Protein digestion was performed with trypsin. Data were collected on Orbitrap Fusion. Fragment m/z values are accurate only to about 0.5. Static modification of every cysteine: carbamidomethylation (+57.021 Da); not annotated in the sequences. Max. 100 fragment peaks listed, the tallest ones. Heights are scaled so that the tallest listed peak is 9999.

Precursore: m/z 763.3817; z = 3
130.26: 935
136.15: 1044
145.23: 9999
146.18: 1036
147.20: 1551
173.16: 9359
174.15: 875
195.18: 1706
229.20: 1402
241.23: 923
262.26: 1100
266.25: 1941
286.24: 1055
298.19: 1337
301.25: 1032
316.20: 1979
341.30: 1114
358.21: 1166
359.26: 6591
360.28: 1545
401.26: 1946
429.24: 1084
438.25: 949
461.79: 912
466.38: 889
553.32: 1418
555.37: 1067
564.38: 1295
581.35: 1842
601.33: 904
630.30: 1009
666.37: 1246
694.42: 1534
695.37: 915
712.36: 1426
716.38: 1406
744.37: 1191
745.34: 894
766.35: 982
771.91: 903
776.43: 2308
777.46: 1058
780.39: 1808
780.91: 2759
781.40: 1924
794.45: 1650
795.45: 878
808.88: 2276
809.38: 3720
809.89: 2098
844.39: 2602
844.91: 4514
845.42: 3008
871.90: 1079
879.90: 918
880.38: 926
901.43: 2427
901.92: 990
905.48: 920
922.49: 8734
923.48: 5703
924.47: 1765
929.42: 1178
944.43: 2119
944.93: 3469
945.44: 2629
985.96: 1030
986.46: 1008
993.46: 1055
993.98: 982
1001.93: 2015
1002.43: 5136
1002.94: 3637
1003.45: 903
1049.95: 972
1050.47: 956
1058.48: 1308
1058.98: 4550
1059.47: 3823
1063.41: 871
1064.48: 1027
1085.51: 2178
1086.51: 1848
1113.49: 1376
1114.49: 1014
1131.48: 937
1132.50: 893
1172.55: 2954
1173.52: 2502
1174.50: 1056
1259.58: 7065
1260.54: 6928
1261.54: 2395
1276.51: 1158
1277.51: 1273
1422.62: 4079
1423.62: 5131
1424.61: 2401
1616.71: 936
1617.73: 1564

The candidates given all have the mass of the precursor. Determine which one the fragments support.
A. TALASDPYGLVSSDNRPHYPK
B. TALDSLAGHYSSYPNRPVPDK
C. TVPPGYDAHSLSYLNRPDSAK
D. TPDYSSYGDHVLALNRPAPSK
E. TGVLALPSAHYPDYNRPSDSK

B, TALDSLAGHYSSYPNRPVPDK.

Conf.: very high, 99%
Fragment assignments: {"136.15": "immonium Y", "147.20": "y1", "173.16": "b2", "286.24": "b3", "359.26": "y3", "360.28": "y3 13C", "401.26": "b4", "461.79": "y8^2", "555.37": "y5", "601.33": "b6", "630.30": "y11^2", "780.39": "y13^2 or b15-H2O^2", "809.38": "y14^2", "844.91": "y15^2", "901.43": "y16^2", "905.48": "y8-NH3", "922.49": "y8", "923.48": "y8 13C", "944.93": "y17^2", "1002.43": "y18^2", "1058.98": "y19^2", "1085.51": "y9", "1086.51": "y9 13C", "1172.55": "y10", "1173.52": "y10 13C", "1259.58": "y11", "1260.54": "y11 13C", "1422.62": "y12", "1616.71": "y14"}